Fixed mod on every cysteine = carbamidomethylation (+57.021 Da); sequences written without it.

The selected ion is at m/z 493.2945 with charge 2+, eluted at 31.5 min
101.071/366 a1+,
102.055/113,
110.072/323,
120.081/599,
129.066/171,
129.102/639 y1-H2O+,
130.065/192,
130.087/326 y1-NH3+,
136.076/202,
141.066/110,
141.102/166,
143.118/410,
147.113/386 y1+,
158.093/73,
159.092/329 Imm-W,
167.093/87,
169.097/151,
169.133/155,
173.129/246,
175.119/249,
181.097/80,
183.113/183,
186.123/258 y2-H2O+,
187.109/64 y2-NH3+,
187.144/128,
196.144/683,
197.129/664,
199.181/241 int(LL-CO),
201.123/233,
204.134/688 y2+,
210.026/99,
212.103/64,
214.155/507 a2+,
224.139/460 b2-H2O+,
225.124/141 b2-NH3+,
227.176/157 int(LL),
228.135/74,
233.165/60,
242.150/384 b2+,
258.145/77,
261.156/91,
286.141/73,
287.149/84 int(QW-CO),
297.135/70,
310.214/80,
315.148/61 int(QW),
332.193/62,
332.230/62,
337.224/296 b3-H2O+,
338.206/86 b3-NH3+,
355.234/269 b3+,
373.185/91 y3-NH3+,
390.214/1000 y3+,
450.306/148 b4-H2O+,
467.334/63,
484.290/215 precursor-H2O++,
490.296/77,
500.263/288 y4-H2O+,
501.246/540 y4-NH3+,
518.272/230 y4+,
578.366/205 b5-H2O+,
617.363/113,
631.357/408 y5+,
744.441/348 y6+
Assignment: QLLLQWGK
P(correct): 99%
Modifications: none
Calculated mass: 984.5757 Da
Explained intensity: 59%
Bonds covered: 6 of 7
Order taken from the database: Q1-L2

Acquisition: Organism of origin: Methylomonas sp. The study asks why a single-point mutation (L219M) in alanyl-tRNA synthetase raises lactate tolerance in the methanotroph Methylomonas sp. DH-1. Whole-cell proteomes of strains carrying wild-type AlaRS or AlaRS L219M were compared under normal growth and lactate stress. Recorded for this sample: strain: DH-1; material: cells; medium: nitrate mineral salts medium with 20% methane. Proteins were digested with trypsin. Fragment spectra were generated by HCD and measured on Q Exactive Plus.